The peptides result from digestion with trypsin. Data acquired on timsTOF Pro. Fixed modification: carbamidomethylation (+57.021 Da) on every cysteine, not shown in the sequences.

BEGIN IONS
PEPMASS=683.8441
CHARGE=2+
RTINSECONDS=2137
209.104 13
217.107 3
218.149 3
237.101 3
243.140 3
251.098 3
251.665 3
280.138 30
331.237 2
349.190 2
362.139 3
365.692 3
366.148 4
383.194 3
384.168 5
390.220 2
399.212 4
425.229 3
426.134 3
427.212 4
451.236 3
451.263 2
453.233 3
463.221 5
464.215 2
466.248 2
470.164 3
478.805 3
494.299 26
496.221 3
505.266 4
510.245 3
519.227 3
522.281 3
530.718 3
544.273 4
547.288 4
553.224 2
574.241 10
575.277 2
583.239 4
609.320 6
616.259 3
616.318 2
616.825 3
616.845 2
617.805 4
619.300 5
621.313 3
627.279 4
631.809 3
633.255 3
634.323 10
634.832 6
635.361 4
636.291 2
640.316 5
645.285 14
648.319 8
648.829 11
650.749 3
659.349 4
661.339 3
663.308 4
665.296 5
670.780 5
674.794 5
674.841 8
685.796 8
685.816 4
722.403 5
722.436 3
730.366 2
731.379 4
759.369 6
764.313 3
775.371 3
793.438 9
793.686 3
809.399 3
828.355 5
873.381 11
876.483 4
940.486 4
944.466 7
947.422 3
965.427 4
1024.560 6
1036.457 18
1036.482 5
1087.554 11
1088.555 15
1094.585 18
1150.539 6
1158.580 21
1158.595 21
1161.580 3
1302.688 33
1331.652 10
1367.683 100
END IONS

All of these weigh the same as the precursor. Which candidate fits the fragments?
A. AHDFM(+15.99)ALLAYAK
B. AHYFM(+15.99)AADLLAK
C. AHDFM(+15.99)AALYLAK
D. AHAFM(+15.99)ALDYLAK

Answer: D

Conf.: confident
Ions assigned:
m/z 209.10: b2
m/z 218.15: y2
m/z 280.14: b3
m/z 331.24: y3
m/z 366.15: internal AFM(+15.99)
m/z 399.21: a4
m/z 427.21: b4
m/z 494.30: y4
m/z 505.27: internal LDYL
m/z 510.25: b5-CH4SO
m/z 544.27: y9(2+)
m/z 574.24: b5
m/z 575.28: b10(2+)
m/z 609.32: y5
m/z 627.28: b6-H2O
m/z 645.29: b6
m/z 648.32: y11(2+)
m/z 674.84: prec-H2O(2+)
m/z 722.40: y6
m/z 793.44: y7
m/z 873.38: b8
m/z 876.48: y8-CH4SO
m/z 940.49: y8
m/z 1036.46: b9
m/z 1087.55: y9
m/z 1094.59: y10-CH4SO
m/z 1158.58: y10